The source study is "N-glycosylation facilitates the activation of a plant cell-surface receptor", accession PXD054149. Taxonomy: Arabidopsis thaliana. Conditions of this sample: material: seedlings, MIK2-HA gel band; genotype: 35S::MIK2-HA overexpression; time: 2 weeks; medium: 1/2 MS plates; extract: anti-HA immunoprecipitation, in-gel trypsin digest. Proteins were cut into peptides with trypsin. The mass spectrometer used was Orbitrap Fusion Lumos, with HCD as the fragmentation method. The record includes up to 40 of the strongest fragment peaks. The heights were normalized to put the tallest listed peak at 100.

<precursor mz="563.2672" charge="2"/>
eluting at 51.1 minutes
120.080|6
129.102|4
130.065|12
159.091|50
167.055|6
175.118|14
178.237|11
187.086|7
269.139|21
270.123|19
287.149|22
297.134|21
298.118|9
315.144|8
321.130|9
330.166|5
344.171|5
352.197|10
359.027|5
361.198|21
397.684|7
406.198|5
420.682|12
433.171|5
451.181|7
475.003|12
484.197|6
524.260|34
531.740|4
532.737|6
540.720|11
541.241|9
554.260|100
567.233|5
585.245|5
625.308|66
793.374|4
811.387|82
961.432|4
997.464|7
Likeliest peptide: QWWTYWR
Confidence: secure
Other possibilities: none close
Molecular formula: C57H68N14O11
Monoisotopic mass: 1124.5192 Da
Error: +0.6 ppm
Explained intensity: 71%
Bonds covered: 6 of 6
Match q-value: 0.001
Annotated peaks:
175.118,y1+ +R
361.198,y2+ +W
524.260,y3+ +Y
625.308,y4+ +T
811.387,y5+ +W
406.198,y5++
997.464,y6+ +W
315.144,b2+ +QW
344.171,y2-NH3+
793.374,y5-H2O+
397.684,y5-NH3++
297.134,b2-H2O+
298.118,b2-NH3+
484.197,b3-NH3+
585.245,b4-NH3+
287.149,a2+
554.260,p-H2O++
159.091,immonium W